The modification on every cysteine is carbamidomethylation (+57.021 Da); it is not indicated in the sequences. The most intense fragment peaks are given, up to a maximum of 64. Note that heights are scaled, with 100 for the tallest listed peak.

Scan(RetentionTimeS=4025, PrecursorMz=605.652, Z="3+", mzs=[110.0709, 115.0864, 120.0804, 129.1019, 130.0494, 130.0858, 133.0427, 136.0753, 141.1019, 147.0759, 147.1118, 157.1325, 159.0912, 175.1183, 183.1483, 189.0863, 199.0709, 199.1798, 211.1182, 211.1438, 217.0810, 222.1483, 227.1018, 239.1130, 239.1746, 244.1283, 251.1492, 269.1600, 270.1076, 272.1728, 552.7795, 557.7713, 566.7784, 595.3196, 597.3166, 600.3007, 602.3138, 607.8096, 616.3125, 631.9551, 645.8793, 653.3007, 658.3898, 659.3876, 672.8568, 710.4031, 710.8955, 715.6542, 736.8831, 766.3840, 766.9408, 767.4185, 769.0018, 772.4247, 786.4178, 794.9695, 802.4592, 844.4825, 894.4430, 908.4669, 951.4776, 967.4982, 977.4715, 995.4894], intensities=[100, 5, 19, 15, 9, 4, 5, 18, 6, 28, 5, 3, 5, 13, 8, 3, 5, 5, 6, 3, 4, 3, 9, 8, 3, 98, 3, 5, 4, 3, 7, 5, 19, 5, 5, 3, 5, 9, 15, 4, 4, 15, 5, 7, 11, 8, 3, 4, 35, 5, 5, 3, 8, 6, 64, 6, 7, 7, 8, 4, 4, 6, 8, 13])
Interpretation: RAYFDLQTHVIQVPQ [99%]
Calculated mass: 1813.9475 Da; Protein: PHD finger protein 10 (PHF10, Q8WUB8); Residues: 223-237; Organism: Homo sapiens
Peak labels:
  110.0709 imm. H
  120.0804 imm. F
  130.0494 y1-NH3
  136.0753 imm. Y
  147.0759 y1
  211.1182 b2-NH3
  227.1018 y2-NH3
  239.1130 TH internal
  244.1283 y2
  557.7713 b9-H2O^2
  566.7784 b9^2
  616.3125 b10^2
  653.3007 b5
  672.8568 b11^2
  736.8831 b12^2
  766.3840 b6
  786.4178 b13^2
  894.4430 b7
  967.4982 a8
  977.4715 b8-H2O
  995.4894 b8

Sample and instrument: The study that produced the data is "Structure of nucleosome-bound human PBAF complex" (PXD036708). The specimen is from Homo sapiens. Recorded for this sample: strain: Expi293F; material: purified recombinant PBAF complex bound to acetylated nucleosome; treatment: DSS cross-linking with ADP-BeF3. The digestion used trypsin. Mass spectrometer: Q Exactive. Fragmentation method: HCD.